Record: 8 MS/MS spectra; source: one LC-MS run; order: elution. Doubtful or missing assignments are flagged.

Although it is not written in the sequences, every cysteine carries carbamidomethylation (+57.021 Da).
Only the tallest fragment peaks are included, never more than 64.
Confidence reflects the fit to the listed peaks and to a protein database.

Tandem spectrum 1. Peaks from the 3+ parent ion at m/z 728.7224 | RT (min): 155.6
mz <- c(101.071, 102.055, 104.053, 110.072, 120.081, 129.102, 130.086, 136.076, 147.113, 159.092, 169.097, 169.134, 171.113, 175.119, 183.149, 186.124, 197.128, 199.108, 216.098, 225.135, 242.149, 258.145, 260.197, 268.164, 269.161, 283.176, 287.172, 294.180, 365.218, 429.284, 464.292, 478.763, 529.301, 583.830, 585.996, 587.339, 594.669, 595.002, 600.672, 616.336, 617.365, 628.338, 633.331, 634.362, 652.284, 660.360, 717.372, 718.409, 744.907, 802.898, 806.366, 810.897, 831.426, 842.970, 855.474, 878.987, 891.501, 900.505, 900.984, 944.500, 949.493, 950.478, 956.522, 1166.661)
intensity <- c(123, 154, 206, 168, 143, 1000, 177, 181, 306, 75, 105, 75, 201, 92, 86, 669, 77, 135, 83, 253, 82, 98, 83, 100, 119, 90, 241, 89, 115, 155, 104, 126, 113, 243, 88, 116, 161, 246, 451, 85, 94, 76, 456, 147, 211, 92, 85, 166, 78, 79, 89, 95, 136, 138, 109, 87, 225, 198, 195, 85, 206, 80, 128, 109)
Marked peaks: Q immonium = 101.071, H immonium = 110.072, y1-H2O+ = 129.102, y1-NH3+ = 130.086, y1+ = 147.113, b2-NH3+ = 169.097, b2+ = 186.124, y2+ = 260.197, int PVA = 268.164, b3-H2O+ = 269.161, b3+ = 287.172, int PPV = 294.180, int PPVA = 365.218, y9++ = 478.763, y5-NH3+ = 529.301, y11++ = 583.830, y6+ = 617.365, y18+++ = 633.331, b7-NH3+ = 634.362, y7+ = 718.409, y15++ = 802.898, y8+ = 855.474, y18-H3PO4++ = 900.505, y18++ = 949.493, y9+ = 956.522, y11+ = 1166.661
Ranking: {"GKTPPVAVTS(ph)PITHTAQSALK": "85%", "GKTPPVAVT(ph)SPITHTAQSALK": "10%"}

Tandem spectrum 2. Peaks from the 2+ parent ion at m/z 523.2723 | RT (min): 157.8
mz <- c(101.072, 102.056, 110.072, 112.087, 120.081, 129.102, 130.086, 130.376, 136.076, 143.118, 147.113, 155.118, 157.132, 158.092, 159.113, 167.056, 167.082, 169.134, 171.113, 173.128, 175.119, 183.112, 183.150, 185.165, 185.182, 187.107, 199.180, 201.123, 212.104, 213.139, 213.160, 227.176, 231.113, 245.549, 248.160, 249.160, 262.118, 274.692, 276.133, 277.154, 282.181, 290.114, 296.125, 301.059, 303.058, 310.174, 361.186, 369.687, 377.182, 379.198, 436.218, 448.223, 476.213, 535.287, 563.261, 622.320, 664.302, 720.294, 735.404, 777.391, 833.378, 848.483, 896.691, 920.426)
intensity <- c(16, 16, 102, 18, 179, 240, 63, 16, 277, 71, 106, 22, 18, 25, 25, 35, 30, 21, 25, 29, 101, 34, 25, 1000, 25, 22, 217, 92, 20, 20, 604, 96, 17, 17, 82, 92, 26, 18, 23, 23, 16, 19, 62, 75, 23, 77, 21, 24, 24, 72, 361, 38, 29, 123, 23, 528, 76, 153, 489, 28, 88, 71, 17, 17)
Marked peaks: y1-H2O+ = 129.102, y1-NH3+ = 130.086, Y immonium = 136.076, y1+ = 147.113, int SV-CO = 159.113, int IS-CO = 173.128, int IS-H2O = 183.112, a2+ = 185.165, int SV = 187.107, int LI-CO = 199.180, int IS = 201.123, b2+ = 213.160, int LI = 227.176, y2+ = 310.174, y3-H3PO4+ = 379.198, y4-H3PO4+ = 436.218, y5-H3PO4+ = 535.287, y6-H3PO4+ = 622.320, y6+ = 720.294, y7-H3PO4+ = 735.404, y7+ = 833.378, y8-H3PO4+ = 848.483
Ranking: {"VLISVGS(ph)YK": "99%"}

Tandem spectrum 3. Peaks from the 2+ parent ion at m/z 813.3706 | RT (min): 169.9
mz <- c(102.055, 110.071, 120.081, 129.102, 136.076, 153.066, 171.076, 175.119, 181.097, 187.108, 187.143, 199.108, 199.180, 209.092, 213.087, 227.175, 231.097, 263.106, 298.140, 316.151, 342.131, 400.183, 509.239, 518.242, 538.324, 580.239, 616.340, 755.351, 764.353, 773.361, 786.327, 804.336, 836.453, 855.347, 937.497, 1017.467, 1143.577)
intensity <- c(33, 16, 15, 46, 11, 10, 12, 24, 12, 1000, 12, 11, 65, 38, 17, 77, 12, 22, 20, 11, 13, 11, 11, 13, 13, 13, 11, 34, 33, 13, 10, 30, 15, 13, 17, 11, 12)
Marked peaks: E immonium = 102.055, y2+ = 187.108, a2+ = 199.180, int TE-H2O = 213.087, b2+ = 227.175, int TE = 231.097, y3-H2O+ = 298.140, y3+ = 316.151, int PSNT = 400.183, b5-H3PO4+ = 538.324, b8-H3PO4+ = 836.453, b9-H3PO4+ = 937.497, b9-H2O+ = 1017.467
Ranking: {"LIIES(ph)PSNTSSTEPA": "75%", "LIIESPS(ph)NTSSTEPA": "15%"}

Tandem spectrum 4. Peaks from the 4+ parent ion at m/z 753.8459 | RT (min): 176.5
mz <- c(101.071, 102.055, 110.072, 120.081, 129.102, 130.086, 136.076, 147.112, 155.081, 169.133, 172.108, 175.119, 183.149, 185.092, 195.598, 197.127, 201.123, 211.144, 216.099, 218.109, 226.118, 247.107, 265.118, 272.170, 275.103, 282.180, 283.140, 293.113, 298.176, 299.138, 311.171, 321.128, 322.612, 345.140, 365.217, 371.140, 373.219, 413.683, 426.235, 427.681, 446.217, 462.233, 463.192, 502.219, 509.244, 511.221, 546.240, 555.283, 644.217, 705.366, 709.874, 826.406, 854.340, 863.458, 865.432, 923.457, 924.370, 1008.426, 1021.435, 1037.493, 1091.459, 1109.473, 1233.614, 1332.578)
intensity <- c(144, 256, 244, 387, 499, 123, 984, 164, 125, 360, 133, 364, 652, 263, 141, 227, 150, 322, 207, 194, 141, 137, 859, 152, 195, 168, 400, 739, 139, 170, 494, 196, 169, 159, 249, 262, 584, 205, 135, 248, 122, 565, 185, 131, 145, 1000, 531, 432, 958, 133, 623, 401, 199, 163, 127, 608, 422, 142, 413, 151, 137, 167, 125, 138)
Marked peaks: Q immonium = 101.071, E immonium = 102.055, H immonium = 110.072, int PV-CO = 169.133, y1+ = 175.119, int PL-CO = 183.149, int PS = 185.092, int PV = 197.127, int LS = 201.123, int PL = 211.144, int SQ = 216.099, int PQ = 226.118, int PLA = 282.180, int PLS = 298.176, int PVN = 311.171, b4-H3PO4+ = 321.128, b6++ = 322.612, int SQE = 345.140, b7++ = 371.140, y3+ = 373.219, int PLSQ = 426.235, b8++ = 427.681, y9-H3PO4++ = 462.233, y9-H2O++ = 502.219, y9++ = 511.221, b6-H3PO4+ = 546.240, b6+ = 644.217, y8-H3PO4+ = 826.406, y9-H3PO4+ = 923.457, y8+ = 924.370, b10-H2O+ = 1008.426, y9+ = 1021.435, y10-H3PO4+ = 1037.493, b11-H2O+ = 1109.473, y12-H3PO4+ = 1233.614
Ranking: {"HGGS(ph)PQPLATTPLSQEPVNPPSEAS(ph)PTR": "75%", "HGGS(ph)PQPLATTPLSQEPVNPPS(ph)EASPTR": "15%"}

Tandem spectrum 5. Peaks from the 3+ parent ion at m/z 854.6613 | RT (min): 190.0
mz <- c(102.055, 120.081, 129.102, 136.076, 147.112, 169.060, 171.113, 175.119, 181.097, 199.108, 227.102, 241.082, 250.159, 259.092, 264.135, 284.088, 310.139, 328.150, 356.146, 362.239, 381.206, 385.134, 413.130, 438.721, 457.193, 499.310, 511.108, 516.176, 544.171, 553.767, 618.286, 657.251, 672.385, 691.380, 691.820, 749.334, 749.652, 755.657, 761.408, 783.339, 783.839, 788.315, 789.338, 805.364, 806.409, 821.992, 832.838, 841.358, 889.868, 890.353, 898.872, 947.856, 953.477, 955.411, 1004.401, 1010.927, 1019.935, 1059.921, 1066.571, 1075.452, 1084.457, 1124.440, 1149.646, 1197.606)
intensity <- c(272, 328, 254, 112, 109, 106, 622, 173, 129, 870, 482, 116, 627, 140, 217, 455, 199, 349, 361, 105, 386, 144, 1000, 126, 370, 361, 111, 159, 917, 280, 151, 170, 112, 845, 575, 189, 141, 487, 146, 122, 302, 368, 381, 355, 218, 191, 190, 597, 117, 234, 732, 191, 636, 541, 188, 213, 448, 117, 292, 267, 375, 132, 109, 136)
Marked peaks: E immonium = 102.055, F immonium = 120.081, a2+ = 171.113, y1+ = 175.119, b2-H2O+ = 181.097, b2+ = 199.108, y4-H3PO4++ = 250.159, b3-H2O+ = 310.139, b3+ = 328.150, int PEE = 356.146, y6-H3PO4++ = 381.206, y7-H3PO4++ = 438.721, b4+ = 457.193, y4-H3PO4+ = 499.310, y9-H3PO4++ = 553.767, y10-H3PO4++ = 618.286, y11-H3PO4++ = 691.820, y12-H3PO4++ = 749.334, y6-H3PO4+ = 761.408, precursor-H3PO4+++ = 821.992, y13-H3PO4++ = 832.838, y6-H2O+ = 841.358, y14-H3PO4++ = 890.353, y15-H3PO4++ = 947.856, y16-H3PO4++ = 1004.401
Ranking: {"TPEELDDS(ph)DFETEDFDVRS(ph)R": "99%"}

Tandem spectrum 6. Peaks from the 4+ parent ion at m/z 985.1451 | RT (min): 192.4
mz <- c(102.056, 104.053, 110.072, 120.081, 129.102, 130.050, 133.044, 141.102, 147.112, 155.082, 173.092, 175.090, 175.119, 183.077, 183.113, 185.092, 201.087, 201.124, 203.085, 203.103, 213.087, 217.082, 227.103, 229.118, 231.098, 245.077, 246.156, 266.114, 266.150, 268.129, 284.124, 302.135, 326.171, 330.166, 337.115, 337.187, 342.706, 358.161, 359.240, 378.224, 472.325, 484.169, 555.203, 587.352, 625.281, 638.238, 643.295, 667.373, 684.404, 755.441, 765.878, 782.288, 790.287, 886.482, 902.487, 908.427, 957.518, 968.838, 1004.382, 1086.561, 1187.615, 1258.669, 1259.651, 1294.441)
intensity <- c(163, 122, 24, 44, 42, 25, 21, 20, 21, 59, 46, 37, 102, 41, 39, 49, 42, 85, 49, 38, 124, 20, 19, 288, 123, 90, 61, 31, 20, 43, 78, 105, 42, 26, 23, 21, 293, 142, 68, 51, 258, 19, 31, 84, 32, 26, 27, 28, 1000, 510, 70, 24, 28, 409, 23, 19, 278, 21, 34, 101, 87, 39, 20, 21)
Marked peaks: E immonium = 102.056, M immonium = 104.053, H immonium = 110.072, C(cam) immonium = 133.044, int AT-H2O = 155.082, int AT = 173.092, int AM-CO = 175.090, y1+ = 175.119, int EA-H2O = 183.077, int PS = 185.092, int EA = 201.087, a2+ = 201.124, int AM = 203.085, int TE-CO = 203.103, int PD = 213.087, int DT = 217.082, int EP = 227.103, b2+ = 229.118, int TE = 231.098, int DE = 245.077, y2+ = 246.156, int APD = 284.124, int TEA = 302.135, int PDI = 326.171, a3+ = 330.166, y6++ = 342.706, b3+ = 358.161, y3+ = 359.240, y7++ = 378.224, y4+ = 472.325, y5+ = 587.352, b6-H2O+ = 625.281, b6+ = 643.295, y6-NH3+ = 667.373, y6+ = 684.404, y7+ = 755.441, y8+ = 886.482, y9+ = 957.518, b18++ = 1004.382, y10+ = 1086.561, y11+ = 1187.615
Ranking: {"IDEPSTPYHSM(ox)MGDDEDACS(ph)DTEATEAMAPDILAR": "25%", "IDEPSTPYHSMM(ox)GDDEDACS(ph)DTEATEAMAPDILAR": "25%", "IDEPSTPYHSM(ox)MGDDEDACSDT(ph)EATEAMAPDILAR": "20%", "IDEPSTPYHS(ph)M(ox)MGDDEDACSDTEATEAMAPDILAR": "15%", "other": "15%"}

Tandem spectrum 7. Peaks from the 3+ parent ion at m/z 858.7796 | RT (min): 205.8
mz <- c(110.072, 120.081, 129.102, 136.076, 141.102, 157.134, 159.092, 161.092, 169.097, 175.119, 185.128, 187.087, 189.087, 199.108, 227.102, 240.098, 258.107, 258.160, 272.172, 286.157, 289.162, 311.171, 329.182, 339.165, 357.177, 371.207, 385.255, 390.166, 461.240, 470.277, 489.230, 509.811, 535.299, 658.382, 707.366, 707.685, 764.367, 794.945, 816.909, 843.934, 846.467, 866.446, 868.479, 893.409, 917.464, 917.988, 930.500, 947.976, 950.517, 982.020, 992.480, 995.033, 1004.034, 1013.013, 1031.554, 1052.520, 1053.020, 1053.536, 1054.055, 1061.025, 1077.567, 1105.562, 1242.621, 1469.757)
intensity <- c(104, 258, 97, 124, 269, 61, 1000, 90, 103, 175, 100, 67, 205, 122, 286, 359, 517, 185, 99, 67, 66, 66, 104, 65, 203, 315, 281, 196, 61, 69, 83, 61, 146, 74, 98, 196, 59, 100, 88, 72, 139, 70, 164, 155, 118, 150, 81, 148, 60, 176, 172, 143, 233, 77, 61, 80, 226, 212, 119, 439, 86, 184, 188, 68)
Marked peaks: F immonium = 120.081, a2+ = 157.134, W immonium = 159.092, y1+ = 175.119, b2+ = 185.128, b3+ = 371.207, y3+ = 385.255, b4+ = 470.277, y9-H3PO4++ = 509.811, y12-H3PO4++ = 658.382, y12++ = 707.366, y15-H3PO4++ = 794.945, y15++ = 843.934, y16-H3PO4++ = 868.479, y16++ = 917.464, y19-H3PO4++ = 1004.034, y19++ = 1053.020
Ranking: {"LAWVGDVFTATPAEPRPLTS(ph)PLR": "80%", "LAWVGDVFTATPAEPRPLT(ph)SPLR": "10%"}

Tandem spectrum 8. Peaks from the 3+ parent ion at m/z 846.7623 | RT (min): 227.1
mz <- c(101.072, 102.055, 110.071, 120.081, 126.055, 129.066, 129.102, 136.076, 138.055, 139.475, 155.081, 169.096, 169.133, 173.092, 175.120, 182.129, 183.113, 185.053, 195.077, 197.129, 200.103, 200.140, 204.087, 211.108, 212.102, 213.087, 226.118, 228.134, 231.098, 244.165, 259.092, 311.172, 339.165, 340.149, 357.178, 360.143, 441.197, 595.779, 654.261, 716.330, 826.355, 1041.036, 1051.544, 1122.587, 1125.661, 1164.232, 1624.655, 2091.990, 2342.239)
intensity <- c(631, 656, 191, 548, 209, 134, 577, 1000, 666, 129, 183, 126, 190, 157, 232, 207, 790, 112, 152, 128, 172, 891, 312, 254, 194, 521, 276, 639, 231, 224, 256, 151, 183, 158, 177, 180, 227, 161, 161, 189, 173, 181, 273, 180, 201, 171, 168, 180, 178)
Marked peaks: a1+ = 101.072, E immonium = 102.055, y1-H2O+ = 129.102, a2+ = 200.140, b2-NH3+ = 211.108, b2+ = 228.134, y2+ = 244.165, b3-H2O+ = 339.165, b3-NH3+ = 340.149, b3+ = 357.178, b4-NH3+ = 441.197, b8-H2O+ = 826.355, y20++ = 1041.036, y9+ = 1051.544, y10+ = 1122.587, y11-H3PO4+ = 1125.661
Ranking: {"QVETEEAGVVTTATASVNLKVS(ph)PK": "75%", "QVETEEAGVVTTATAS(ph)VNLKVSPK": "15%"}

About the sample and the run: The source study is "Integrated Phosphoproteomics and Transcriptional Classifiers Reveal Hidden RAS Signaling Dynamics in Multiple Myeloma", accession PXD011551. organism=Homo sapiens. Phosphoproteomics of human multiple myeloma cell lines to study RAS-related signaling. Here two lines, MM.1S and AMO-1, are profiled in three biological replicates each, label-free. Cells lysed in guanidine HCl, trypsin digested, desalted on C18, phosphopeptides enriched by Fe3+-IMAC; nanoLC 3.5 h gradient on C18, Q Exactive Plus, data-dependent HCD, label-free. Conditions of this sample: health: multiple myeloma; strain: MM.1S; extract: phosphopeptide enrichment (Fe3+-IMAC). The digesting enzyme was trypsin. The instrument in this experiment was Q Exactive Plus; ions were fragmented by HCD.